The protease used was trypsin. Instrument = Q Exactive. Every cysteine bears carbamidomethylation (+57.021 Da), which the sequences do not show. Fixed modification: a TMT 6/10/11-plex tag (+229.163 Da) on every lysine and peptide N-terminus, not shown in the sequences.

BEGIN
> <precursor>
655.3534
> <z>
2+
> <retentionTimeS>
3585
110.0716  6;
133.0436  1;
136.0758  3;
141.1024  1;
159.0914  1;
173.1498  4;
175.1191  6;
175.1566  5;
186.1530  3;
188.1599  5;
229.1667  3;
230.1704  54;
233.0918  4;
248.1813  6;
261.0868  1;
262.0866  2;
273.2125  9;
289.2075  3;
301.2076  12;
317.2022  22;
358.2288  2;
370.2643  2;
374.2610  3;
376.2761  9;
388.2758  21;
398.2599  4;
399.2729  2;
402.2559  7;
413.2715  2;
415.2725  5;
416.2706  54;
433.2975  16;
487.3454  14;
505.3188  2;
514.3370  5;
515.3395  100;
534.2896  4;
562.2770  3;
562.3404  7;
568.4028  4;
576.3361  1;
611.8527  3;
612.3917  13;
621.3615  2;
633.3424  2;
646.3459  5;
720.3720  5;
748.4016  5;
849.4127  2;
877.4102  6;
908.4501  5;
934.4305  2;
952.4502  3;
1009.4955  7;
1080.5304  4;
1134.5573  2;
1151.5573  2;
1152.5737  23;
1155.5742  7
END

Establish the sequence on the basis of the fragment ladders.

With m/z 655.3534 and charge 2+, the precursor has a neutral mass of 1308.692 Da.

y series, reading in from the C-terminus, initial value water plus a proton (19.018):
y1 376.2761: +357.2583 = K(+229.16)
y2 433.2975: +57.0214 = G
y3 562.3404: +129.0429 = E
y5 908.4501: +346.1097 = a gap that may be C(+57.02) + W (this step gives no order)
y6 1009.4955: +101.0454 = T
Gap from the last y ion to MH+: 300.20 = A with the terminal +229.16

From a start of one proton (1.007), the b ions read from the N-terminal end:
b1 301.2076: +300.2003 = A with the terminal +229.16
b2 402.2559: +101.0483 = T
b ion 877.4102: +475.1543 = a gap (residues unknown)
b ion 934.4305: +57.0203 = G
The gap from the last b ion to the whole peptide (MH+, less water) is 357.26, which corresponds to K(+229.16)

Together the steps give AT(346.1097 Da)EGK, with each open stretch written as its mass.

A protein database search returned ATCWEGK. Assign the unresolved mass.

346.1097 Da is C[+57.0215]W, whose residues add up to 346.110.
Its calculated mass is 1308.690 Da, and the precursor gives 1308.692.

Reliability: confident
Fragment matches:
| m/z | ion |
|---|---|
| 133.0436 | immonium C(cam) |
| 159.0914 | immonium W |
| 230.1704 | whole tag |
| 273.2125 | a1 |
| 301.2076 | b1 |
| 374.2610 | a2 |
| 376.2761 | y1 |
| 402.2559 | b2 |
| 416.2706 | y2-17 |
| 433.2975 | y2 |
| 534.2896 | a3 |
| 562.3404 | y3 |
| 646.3459 | prec-18^2 |
| 849.4127 | a5 |
| 877.4102 | b5 |
| 908.4501 | y5 |
| 934.4305 | b6 |
| 1009.4955 | y6 |